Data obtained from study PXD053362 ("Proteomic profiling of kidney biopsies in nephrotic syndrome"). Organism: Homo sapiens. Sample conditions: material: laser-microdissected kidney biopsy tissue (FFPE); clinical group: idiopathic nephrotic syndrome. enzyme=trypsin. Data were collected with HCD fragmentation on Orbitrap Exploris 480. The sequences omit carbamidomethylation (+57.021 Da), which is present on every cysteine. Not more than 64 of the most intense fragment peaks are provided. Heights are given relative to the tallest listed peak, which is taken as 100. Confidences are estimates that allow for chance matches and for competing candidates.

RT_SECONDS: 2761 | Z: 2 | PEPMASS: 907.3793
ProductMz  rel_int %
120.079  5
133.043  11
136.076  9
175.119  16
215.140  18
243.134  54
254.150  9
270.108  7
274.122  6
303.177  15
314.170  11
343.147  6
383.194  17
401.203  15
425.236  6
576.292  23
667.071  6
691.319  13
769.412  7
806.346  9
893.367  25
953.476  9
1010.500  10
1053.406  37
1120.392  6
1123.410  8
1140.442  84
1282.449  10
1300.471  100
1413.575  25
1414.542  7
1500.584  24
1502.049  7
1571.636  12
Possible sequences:
1) LEASLCSCSDDCLQR - 99%
Molecular formula: C69H116N22O29S3
Precursor mass error: -0.0 ppm
Share of listed intensity explained: 81%
Backbone bonds with an ion: 12 of 14
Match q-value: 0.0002
Matched peaks: y1 175.119 | y2 303.177 | y4 576.292 | y5 691.319 | y6 806.346 | y7 893.367 | y8 1053.406 | y9 1140.442 | y10 1300.471 | y12 1500.584 | y13 1571.636 | b2 243.134 | b3 314.170 | b4 401.203 | y9-NH3 1123.410 | y10-H2O 1282.449 | b4-H2O 383.194 | a2 215.140 | LC internal 274.122 | immonium C(cam) 133.043